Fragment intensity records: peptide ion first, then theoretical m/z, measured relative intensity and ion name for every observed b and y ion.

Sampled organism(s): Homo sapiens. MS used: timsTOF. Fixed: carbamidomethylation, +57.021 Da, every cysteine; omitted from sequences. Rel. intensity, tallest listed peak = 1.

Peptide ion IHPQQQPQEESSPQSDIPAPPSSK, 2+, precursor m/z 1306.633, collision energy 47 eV
476.262 0.70 b4
683.372 1.00 y7
796.456 0.82 y8
1223.627 0.62 y12
1302.607 0.58 b11

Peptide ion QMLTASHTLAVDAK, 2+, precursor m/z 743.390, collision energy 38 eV
260.106 1.00 b2
333.177 0.24 y3
373.190 0.56 b3
432.245 0.55 y4
474.238 0.42 b4
503.282 0.43 y5
545.275 0.47 b5
616.366 0.51 y6
717.414 0.54 y7
769.366 0.31 b7
854.473 0.36 y8
941.505 0.17 y9
983.498 0.16 b9
1012.542 0.20 y10
1054.535 0.41 b10
1113.590 0.38 y11
1153.603 0.21 b11
1226.674 0.23 y12
1268.630 0.30 b12

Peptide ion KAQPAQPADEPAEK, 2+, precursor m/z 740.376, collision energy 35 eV
328.198 0.54 b3
347.193 0.30 y3
444.245 1.00 y4
496.288 0.96 b5
573.288 0.45 y5
624.346 0.86 b6
688.315 0.44 y6
792.436 0.31 b8
856.405 0.63 y8
907.463 0.79 b9
984.463 0.34 y9
1036.506 0.44 b10
1055.500 0.19 y10
1152.553 0.29 y11
1204.596 0.32 b12
1333.638 0.32 b13

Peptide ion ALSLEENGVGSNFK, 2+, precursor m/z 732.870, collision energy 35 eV
272.160 0.07 b3
294.181 0.17 y2
385.245 0.12 b4
408.224 0.14 y3
495.256 0.29 y4
514.287 0.04 b5
552.278 1.00 y5
643.330 0.07 b6
651.346 0.37 y6
708.367 0.09 y7
757.373 0.12 b7
814.394 0.06 b8
822.410 0.20 y8
913.463 0.07 b9
951.453 0.14 y9
970.484 0.10 b10
1080.496 0.23 y10
1193.580 0.13 y11
1280.612 0.15 y12

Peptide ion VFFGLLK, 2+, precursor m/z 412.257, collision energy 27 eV
260.197 0.56 y2
430.302 0.51 y4
451.234 0.34 b4
577.371 1.00 y5
724.439 0.74 y6

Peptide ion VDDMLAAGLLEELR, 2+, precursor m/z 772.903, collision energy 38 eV
215.103 0.12 b2
288.203 0.23 y2
330.130 0.76 b3
417.246 0.26 y3
461.170 0.25 b4
546.288 0.32 y4
574.254 0.28 b5
645.291 0.40 b6
659.372 0.27 y5
716.328 0.18 b7
772.456 0.39 y6
773.350 0.21 b8
829.478 0.76 y7
886.434 0.15 b9
900.515 0.79 y8
971.552 1.00 y9
999.518 0.09 b10
1084.636 0.37 y10
1128.561 0.11 b11
1215.677 0.10 y11
1330.703 0.06 y12

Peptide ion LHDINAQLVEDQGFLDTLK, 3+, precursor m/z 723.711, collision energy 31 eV
251.150 0.17 b2
332.674 0.21 b6^2
361.245 0.23 y3
366.177 0.29 b3
396.704 0.32 b7^2
453.246 0.75 b8^2
461.256 0.40 y8^2
476.271 0.14 y4
479.261 0.08 b4
502.780 0.29 b9^2
518.769 0.27 y9^2
583.290 0.16 y10^2
589.356 0.62 y5
593.304 0.53 b5
624.815 0.31 b11^2
632.825 0.22 y11^2
664.341 0.13 b6
717.355 0.18 b13^2
736.424 0.38 y6
753.396 0.47 y13^2
792.400 1.00 b7
793.445 0.60 y7
847.431 0.17 b15^2
902.478 0.11 y16^2
905.484 0.60 b8
921.504 0.14 y8
1004.552 0.21 b9
1036.531 0.20 y9
1133.595 0.16 b10
1165.573 0.59 y10
1248.622 0.21 b11
1264.642 0.26 y11
1376.680 0.08 b12

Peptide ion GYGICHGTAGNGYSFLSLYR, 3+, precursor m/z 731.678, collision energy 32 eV
451.266 0.48 y3
524.777 0.67 y8^2
538.298 0.86 y4
544.733 0.54 b11^2
573.243 0.46 b12^2
651.382 0.87 y5
654.775 0.63 b13^2
698.291 0.46 b14^2
798.451 0.52 y6
846.356 0.28 b8
871.883 1.00 b17^2
885.483 0.30 y7
901.918 0.39 y16^2
917.393 0.23 b9
974.415 0.51 b10
986.970 0.28 y18^2
1048.546 0.32 y8
1276.632 0.51 y11
1308.543 0.43 b13

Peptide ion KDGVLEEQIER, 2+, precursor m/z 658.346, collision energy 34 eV
301.151 0.50 b3
304.162 0.64 y2
400.219 0.73 b4
545.304 0.50 y4
642.346 0.50 b6
674.347 0.46 y5
803.389 0.40 y6
916.473 0.62 y7
1012.531 1.00 b9
1015.542 0.47 y8
1072.563 0.32 y9
1141.573 0.23 b10
1187.590 0.26 y10

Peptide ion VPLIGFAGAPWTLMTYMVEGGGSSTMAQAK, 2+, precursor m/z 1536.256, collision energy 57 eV
627.386 0.55 b6
698.424 0.42 b7
826.482 1.00 b9
937.441 0.28 y10
1222.573 0.42 y13
1454.786 0.39 b14